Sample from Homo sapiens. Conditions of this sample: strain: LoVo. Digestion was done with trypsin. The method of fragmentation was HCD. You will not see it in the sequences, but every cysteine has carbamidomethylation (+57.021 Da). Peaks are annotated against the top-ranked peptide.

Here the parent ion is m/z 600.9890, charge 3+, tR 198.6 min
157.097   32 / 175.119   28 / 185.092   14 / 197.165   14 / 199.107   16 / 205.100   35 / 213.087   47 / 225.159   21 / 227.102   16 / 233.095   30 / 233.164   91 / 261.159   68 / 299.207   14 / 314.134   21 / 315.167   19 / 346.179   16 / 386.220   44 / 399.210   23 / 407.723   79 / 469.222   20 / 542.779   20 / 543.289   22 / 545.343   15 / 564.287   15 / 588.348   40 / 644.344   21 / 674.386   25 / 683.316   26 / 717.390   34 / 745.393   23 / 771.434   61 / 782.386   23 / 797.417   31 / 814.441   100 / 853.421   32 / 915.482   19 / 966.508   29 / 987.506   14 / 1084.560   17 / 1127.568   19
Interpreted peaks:
  175.12 y1 +R
  545.34 y4 +EKI
  674.39 y5 +E
  771.43 y6 +P
  386.22 y6++
  987.51 y8 +DT
  1084.56 y9 +P
  542.78 y9++
  157.10 b1 +[Carbamyl]-I
  717.39 b7
  814.44 b8 +P
  1127.57 b11 +DTP
  314.13 PDT internal
  315.17 GGLS internal
Possible identities: {"[Carbamyl]-IFVGGLSPDTPEEKIR": "55%", "IFVGGLSPDTPEEK[Carbamyl]IR": "30%"}
These differ only in where the modification sits.
Source protein: Heterogeneous nuclear ribonucleoprotein D0 (HNRNPD, Q14103)
Neutral mass: 1799.945 Da
Likely also present: TMLAVVDYMR [z=2] - b2 233.10, b3 346.18, y3 469.22, y5 683.32, y6 782.39, y7 853.42, y8 966.51